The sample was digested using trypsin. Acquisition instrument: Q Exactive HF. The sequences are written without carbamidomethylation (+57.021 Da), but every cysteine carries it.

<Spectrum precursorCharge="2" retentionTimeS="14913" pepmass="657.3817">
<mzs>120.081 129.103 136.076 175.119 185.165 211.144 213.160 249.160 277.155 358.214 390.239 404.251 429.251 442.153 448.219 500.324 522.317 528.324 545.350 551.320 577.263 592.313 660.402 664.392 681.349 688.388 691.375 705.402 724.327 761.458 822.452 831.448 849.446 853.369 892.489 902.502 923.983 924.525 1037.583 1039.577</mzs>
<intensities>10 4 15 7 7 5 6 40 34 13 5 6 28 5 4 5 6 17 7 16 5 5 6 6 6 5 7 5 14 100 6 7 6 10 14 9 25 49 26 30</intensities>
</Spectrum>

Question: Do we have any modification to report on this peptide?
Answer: No, none.

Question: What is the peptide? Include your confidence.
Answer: LYLYPLFAVSK
Chance of being right: 99%

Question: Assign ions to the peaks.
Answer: y7 761.458, y8 924.525, a2 249.160, b2 277.155, internal PLFA 429.251, y5 551.320, imm(Y) 136.076, b7-18 892.489, internal PLF 358.214, imm(F) 120.081, y4 404.251, b3 390.239, internal PL 211.144, y1-18 129.103

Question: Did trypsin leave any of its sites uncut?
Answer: No missed cleavages.

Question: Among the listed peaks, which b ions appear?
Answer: b2 and b3.